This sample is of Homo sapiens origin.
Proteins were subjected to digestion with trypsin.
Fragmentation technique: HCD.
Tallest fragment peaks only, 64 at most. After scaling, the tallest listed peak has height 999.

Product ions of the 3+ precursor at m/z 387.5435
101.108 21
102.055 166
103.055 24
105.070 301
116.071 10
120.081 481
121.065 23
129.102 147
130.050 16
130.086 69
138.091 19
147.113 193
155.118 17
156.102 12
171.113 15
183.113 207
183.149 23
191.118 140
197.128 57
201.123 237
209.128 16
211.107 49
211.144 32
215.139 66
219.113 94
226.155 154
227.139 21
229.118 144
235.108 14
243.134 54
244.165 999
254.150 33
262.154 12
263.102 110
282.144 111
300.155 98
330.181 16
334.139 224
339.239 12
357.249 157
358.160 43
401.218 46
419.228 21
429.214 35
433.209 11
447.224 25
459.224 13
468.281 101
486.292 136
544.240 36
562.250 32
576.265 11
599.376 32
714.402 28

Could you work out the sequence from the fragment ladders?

Neutral mass 1159.609 Da (precursor m/z 387.5435, 3+).

In the y series, reading runs from the C-terminus and begins at water plus a proton (19.018):
y1 147.113: +128.095 = K
y2 244.165: +97.052 = P
y3 357.249: +113.084 = L/I
y4 486.292: +129.043 = E
y5 599.376: +113.084 = L/I
y6 714.402: +115.026 = D
Remainder from the last y ion to MH+: 446.21 = unidentified residues

b series read N-terminus first; origin at a proton (1.007):
b2 229.118: +228.111 = a gap that may be D + L/I, or E + V, or M + P (this step gives no order)
b3 300.155: +71.037 = A
b4 447.224: +147.069 = F
b5 562.250: +115.026 = D

From these steps alone: <228.111>AFDLELPK. Read L as L or I.

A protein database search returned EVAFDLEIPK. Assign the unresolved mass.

228.111 = EV (calculated 228.111)
The peptide's calculated mass is 1159.612 Da.

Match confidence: very high
Interpreted peaks:
- 101.11: imm K
- 102.06: a1
- 120.08: imm F
- 129.10: y1-H2O
- 130.09: y1-NH3
- 147.11: y1
- 171.11: int VA
- 183.15: int IP-CO
- 191.12: int AF-CO
- 201.12: a2
- 211.11: b2-H2O
- 211.14: int IP
- 215.14: int LE-CO
- 219.11: int AF
- 226.16: y2-H2O
- 227.14: y2-NH3
- 229.12: b2
- 235.11: int FD-CO
- 243.13: int LE
- 244.17: y2
- 263.10: int FD
- 282.14: b3-H2O
- 300.16: b3
- 334.14: int AFD
- 339.24: y3-H2O
- 357.25: y3
- 358.16: int DLE
- 419.23: a4
- 429.21: b4-H2O
- 433.21: int VAFD
- 447.22: b4
- 468.28: y4-H2O
- 486.29: y4
- 544.24: b5-H2O
- 562.25: b5
- 599.38: y5
- 714.40: y6